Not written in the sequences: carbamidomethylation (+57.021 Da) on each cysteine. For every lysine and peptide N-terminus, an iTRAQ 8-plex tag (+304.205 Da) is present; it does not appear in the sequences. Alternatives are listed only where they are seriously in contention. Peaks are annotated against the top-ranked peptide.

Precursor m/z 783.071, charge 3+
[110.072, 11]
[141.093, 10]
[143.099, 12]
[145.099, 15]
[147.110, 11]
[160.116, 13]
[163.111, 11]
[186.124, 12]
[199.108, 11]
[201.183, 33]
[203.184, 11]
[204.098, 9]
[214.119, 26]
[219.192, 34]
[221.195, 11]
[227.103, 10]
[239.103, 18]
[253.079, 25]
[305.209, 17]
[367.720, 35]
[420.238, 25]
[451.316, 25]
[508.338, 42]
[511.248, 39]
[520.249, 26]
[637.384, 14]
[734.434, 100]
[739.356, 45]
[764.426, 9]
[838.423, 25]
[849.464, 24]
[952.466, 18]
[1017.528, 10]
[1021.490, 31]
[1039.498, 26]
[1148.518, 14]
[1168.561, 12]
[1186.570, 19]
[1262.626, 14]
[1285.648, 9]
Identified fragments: y(1) = 451.316, y(2) = 508.338, y(3) = 637.384, y(4) = 734.434, y(4)²⁺ = 367.720, y(5) = 849.464, b(1) = 420.238, b(4) = 739.356, b(5) = 838.423, b(6) = 952.466, b(7) = 1039.498, b(8) = 1186.570, b(7)-H2O = 1021.490, b(8)-H2O = 1168.561, VN-CO internal = 186.124, PE-CO internal = 199.108, VN internal = 214.119, PE internal = 227.103
Best match: DFGDVNSFVNVDPEGK 99%
Elemental formula: C90[13C]14H159N25[15N]2O34
Explained intensity: 58%
Cleavages seen: 11 of 15
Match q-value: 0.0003
Measured neutral mass: 2346.191 Da
Residues the ladder does not order: F2-D4, V9-V11

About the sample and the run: Sample: Penaeus vannamei. Sample conditions: material: hepatopancreas; treatment: white spot syndrome virus infection; time: 12 h post infection. Peptides were generated by digestion with trypsin. Data acquired on Q Exactive HF.